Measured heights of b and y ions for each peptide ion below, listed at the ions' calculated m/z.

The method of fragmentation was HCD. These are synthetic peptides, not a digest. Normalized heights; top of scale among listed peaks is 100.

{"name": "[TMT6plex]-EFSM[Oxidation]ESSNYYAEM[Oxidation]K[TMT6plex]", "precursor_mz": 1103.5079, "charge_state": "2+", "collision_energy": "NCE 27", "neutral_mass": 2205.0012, "mzs": [359.213, 376.276, 506.281, 523.311, 593.313, 652.354, 723.391, 740.349, 869.391, 886.454, 956.423, 1043.455, 1049.517, 1157.498, 1163.560, 1250.592, 1320.562, 1337.625, 1466.667, 1483.625, 1554.662, 1683.705], "intensities": [100, 89, 73, 73, 45, 34, 48, 23, 50, 39, 18, 14, 32, 16, 11, 14, 25, 25, 9, 16, 14, 7], "ann": ["b1", "y1", "b2", "y2", "b3", "y3", "y4", "b4", "b5", "y5", "b6", "b7", "y6", "b8", "y7", "y8", "b9", "y9", "y10", "b10", "b11", "b12"]}

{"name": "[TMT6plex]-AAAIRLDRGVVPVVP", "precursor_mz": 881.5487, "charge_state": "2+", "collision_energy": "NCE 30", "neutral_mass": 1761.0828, "mzs": [116.071, 215.139, 301.207, 372.244, 411.260, 443.282, 470.793, 548.843, 556.366, 577.354, 626.888, 676.422, 712.467, 724.949, 731.449, 774.483, 822.520, 824.017, 937.547, 940.578, 1050.631, 1096.679, 1351.837], "intensities": [2, 4, 2, 1, 6, 1, 1, 5, 2, 1, 7, 25, 3, 3, 1, 27, 27, 100, 1, 23, 2, 1, 2], "ann": ["y1", "y2", "b1", "b2", "y4", "b3", "b7²⁺", "b8²⁺", "b4", "b9²⁺", "b10²⁺", "b11²⁺", "b5", "b12²⁺", "y14²⁺", "b13²⁺", "y8", "b14²⁺", "y9", "b7", "y10", "b8", "b11"]}

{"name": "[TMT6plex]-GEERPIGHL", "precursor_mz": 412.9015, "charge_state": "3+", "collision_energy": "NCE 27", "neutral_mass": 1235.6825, "mzs": [132.102, 268.663, 269.161, 287.192, 326.182, 346.714, 351.193, 399.719, 411.235, 416.234, 439.266, 456.261, 484.772, 536.319, 545.277, 553.301, 968.536], "intensities": [17, 3, 6, 2, 5, 3, 15, 1, 19, 28, 1, 5, 100, 7, 6, 64, 1], "ann": ["y1", "y5²⁺", "y2", "b1", "y3", "y6²⁺", "b4²⁺", "b5²⁺", "y7²⁺", "b2", "y4", "b6²⁺", "b7²⁺", "y5", "b3", "b8²⁺", "b7"]}